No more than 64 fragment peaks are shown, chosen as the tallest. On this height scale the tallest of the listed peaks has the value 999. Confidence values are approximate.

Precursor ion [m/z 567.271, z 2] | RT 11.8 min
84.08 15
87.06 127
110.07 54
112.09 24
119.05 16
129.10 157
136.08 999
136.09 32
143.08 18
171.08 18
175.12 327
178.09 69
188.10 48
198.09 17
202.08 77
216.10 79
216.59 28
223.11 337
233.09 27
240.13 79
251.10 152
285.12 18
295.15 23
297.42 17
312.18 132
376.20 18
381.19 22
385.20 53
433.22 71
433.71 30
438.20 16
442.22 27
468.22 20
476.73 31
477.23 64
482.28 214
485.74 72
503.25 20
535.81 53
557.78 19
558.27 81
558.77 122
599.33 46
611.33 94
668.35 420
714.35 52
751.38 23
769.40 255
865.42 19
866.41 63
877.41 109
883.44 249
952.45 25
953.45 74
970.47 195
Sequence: YSNTGEGLHR
Probability: 99%
Runners-up: nothing close
Formula: C47H72N16O17
Matched intensity: 83%
From protein: Aminopeptidase N (FRAAL1606, Q0RQB5)
Neutral mass: 1132.527 Da
Stretches of unproven order: G7-L8
Ion assignments: 175.12 -> y1; 312.18 -> y2; 482.28 -> y4; 611.33 -> y5; 668.35 -> y6; 769.40 -> y7; 385.20 -> y7^2; 883.44 -> y8; 442.22 -> y8^2; 970.47 -> y9; 485.74 -> y9^2; 251.10 -> b2; 295.15 -> y2-NH3; 751.38 -> y7-H2O; 376.20 -> y7-H2O^2; 865.42 -> y8-H2O; 866.41 -> y8-NH3; 433.22 -> y8-H2O^2; 433.71 -> y8-NH3^2; 952.45 -> y9-H2O; 953.45 -> y9-NH3; 476.73 -> y9-H2O^2; 477.23 -> y9-NH3^2; 233.09 -> b2-H2O; 223.11 -> a2; 558.27 -> prec-H2O^2; 188.10 -> internal NT-CO; 198.09 -> internal NT-H2O; 202.08 -> internal SN; 216.10 -> internal NT; 87.06 -> imm N; 110.07 -> imm H; 112.09 -> imm R-NH3; 136.08 -> imm Y

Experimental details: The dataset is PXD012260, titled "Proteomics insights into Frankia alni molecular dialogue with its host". Sample species: Frankia alni ACN14a. Sample details: strain: ACN14a. Peptides were generated by digestion with trypsin. MS used: Q Exactive.